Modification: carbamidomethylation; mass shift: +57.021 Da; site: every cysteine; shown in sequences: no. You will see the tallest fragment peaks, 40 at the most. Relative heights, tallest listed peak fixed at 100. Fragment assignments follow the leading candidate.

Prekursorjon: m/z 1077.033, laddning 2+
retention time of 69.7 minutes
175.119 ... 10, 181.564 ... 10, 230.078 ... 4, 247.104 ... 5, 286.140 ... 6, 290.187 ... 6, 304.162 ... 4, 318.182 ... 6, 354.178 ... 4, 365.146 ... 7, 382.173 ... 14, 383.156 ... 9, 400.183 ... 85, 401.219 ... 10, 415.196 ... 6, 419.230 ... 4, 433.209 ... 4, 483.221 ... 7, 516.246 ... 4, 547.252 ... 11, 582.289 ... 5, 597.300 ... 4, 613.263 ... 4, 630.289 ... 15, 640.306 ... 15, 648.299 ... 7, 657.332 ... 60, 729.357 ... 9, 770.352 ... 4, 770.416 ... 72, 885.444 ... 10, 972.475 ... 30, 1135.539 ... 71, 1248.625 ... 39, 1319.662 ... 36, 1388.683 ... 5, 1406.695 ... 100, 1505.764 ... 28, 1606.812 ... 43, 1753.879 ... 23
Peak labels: 175.12 [y1 +R]; 304.16 [y2 +E]; 657.33 [y5 +PQQ]; 770.42 [y6 +L]; 885.44 [y7 +D]; 972.48 [y8 +S]; 1135.54 [y9 +Y]; 1248.63 [y10 +I]; 1319.66 [y11 +A]; 1406.70 [y12 +S]; 1505.76 [y13 +V]; 1606.81 [y14 +T]; 1753.88 [y15 +F]; 230.08 [b2 +ND]; 400.18 [b3 +K[Acetyl]]; 547.25 [b4 +F]; 648.30 [b5 +T]; 415.20 [y3-NH3]; 640.31 [y5-NH3]; 1388.68 [y12-H2O]; 382.17 [b3-H2O]; 383.16 [b3-NH3]; 630.29 [b5-H2O]; 729.36 [b6-H2O]; 582.29 [b10-H2O^2+]; 286.14 [int. DK[Acetyl]]; 290.19 [int. K[Acetyl]F-CO]; 318.18 [int. K[Acetyl]F]; 354.18 [int. PQQ]; 401.22 [int. K[Acetyl]FT-H2O]; 419.23 [int. K[Acetyl]FT]; 433.21 [int. DK[Acetyl]F]; 483.22 [int. PQQE]
Best candidate: NDK[Acetyl]FTVSAIYSDLPQQER
Certainty: 99%
Other candidates: -
Calculated monoisotopic mass: 2152.0437 Da | Bond coverage: 14 of 17 | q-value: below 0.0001 | From protein: ATP-dependent RNA helicase eIF4A (TIF1, P10081) | Protein positions: 282-299 | Taxon: Saccharomyces cerevisiae | Measured neutral mass: 2152.051 Da

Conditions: The material is from Saccharomyces cerevisiae. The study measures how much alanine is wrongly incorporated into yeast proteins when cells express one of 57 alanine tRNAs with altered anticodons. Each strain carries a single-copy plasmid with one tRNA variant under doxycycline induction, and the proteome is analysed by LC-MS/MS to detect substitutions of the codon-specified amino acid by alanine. Recorded for this sample: material: cells; medium: medium lacking leucine and uracil. Peptides were generated by digestion with trypsin. Note that the data were acquired on Orbitrap Eclipse with HCD fragmentation.